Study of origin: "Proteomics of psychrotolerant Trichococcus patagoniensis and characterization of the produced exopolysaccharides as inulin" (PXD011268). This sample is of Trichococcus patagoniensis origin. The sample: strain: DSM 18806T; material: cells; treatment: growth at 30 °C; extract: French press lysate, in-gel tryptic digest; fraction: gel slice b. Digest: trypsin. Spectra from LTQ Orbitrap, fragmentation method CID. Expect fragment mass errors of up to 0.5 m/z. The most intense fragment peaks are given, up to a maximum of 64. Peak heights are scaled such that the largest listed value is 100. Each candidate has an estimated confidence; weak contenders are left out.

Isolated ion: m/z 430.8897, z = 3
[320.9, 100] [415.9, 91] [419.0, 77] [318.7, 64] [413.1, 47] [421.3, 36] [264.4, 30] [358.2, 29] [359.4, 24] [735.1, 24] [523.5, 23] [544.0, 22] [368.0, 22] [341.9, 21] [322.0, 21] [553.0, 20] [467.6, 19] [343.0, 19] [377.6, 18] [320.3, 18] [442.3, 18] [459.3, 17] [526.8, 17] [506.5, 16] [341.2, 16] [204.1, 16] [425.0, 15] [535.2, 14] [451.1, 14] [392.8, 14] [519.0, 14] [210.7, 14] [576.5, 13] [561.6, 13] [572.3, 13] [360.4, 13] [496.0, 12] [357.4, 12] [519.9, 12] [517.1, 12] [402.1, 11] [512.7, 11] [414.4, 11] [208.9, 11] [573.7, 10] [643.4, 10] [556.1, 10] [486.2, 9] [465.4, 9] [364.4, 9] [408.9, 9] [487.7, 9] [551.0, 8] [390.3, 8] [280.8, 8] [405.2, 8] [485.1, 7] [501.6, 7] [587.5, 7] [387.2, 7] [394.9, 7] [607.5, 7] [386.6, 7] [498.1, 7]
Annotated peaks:
y2+ +GK: 204.1
y4+ +AD: 390.3
y5+ +E: 519.0
b6+: 643.4
b7++ +E: 386.6
y8-H2O++: 415.9
Sequences that fit:
1. KINSLSEEADGK [0.99]
Molecular formula: C53H91N15O22; Calculated monoisotopic mass: 1289.6463 Da; Error: +0.7 ppm; Cleavages seen: 4 of 11; Protein match: Formate--tetrahydrofolate ligase (fhs, A0A2T5IKT3); Residues: 44-55; Taxon: Trichococcus patagoniensis; Observed mass: 1289.647 Da; Order taken from the database: K1-S6, A9-D10, G11-K12